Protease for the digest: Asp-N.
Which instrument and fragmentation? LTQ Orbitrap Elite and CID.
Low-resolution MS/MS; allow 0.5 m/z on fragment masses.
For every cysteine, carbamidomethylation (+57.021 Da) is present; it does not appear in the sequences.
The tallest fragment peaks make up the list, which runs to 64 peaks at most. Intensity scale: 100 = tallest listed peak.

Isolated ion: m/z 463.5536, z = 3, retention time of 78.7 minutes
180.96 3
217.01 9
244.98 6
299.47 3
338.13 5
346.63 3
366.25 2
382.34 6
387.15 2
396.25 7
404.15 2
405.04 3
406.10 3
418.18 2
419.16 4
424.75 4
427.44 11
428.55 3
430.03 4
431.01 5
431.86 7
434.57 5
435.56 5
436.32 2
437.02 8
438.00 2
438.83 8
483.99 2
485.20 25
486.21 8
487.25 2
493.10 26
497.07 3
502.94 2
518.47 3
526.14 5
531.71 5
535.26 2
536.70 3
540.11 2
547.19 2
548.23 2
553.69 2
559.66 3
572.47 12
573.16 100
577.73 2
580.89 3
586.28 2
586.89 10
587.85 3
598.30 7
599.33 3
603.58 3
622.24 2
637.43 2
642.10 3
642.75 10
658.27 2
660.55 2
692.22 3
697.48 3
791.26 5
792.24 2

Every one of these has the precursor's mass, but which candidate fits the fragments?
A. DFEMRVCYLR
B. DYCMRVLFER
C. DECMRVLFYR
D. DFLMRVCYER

DECMRVLFYR (C).

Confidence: 0.99
Marked peaks: 573.16 is y8^2+ | 493.10 is y7^2+ | 485.20 is y3 | 427.44 is y6^2+ | 217.01 is a2 | 486.21 is y3 isotope | 598.30 is y4 | 244.98 is b2 | 338.13 is y2 | 791.26 is b6 | 599.33 is y4 isotope | 405.04 is b3 | 346.63 is b5^2+ | 692.22 is b5 | 792.24 is b6 isotope